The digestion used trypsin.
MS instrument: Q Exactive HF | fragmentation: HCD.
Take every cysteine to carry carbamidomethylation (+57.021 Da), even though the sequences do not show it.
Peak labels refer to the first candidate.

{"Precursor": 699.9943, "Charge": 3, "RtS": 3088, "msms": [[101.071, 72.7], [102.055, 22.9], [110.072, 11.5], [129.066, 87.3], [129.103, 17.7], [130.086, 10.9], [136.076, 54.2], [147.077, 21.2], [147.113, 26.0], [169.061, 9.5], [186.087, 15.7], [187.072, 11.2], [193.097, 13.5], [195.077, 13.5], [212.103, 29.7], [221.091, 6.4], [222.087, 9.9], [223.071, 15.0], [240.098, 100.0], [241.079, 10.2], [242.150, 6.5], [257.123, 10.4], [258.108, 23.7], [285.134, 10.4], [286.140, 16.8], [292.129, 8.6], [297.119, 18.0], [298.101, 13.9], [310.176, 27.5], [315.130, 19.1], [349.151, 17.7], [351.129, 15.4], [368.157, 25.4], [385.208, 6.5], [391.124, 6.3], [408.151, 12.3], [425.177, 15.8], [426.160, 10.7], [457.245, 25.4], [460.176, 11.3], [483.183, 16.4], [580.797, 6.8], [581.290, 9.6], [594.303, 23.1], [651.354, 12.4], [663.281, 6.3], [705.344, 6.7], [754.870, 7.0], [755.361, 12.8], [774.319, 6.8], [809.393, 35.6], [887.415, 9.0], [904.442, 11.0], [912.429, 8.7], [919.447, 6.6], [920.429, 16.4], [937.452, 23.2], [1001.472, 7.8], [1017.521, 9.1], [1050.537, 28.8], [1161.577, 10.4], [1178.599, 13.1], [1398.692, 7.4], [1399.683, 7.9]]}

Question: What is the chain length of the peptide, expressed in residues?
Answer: It contains 17 residues.

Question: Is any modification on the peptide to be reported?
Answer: Modifications to report: none.

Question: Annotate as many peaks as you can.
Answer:
y1 +K 147.113
y2 +Y 310.176
y3 +F 457.245
y4 +H 594.303
y6 +SQ 809.393
y7 +Q 937.452
y8 +L 1050.537
y9 +Q 1178.599
y11 +GY 1398.692
b2 +EQ 258.108
y1-H2O 129.103
y1-NH3 130.086
y2-NH3^2 147.077
y7-H2O 919.447
y7-NH3 920.429
y9-NH3 1161.577
y9-H2O^2 580.797
y9-NH3^2 581.290
y12-H2O^2 754.870
y12-NH3^2 755.361
y15-NH3^2 912.429
b2-H2O 240.098
b2-NH3 241.079
b3-H2O 368.157
b4-H2O 425.177
b4-NH3 426.160
a1 102.055
int GE-H2O 169.061
int QG 186.087
int GE 187.072
int GY-CO 193.097
int GY 221.091
int QL 242.150
int QQ 257.123
int HF 285.134
int YQ 292.129
int QGE-H2O 297.119
int QGE 315.130
int QGY 349.151
imm Q 101.071
imm H 110.072
imm Y 136.076
y11 iso1 1399.683

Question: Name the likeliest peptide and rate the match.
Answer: EQQGEQGYQLQSQHFYK
Confidence: 99%

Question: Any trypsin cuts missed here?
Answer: Zero.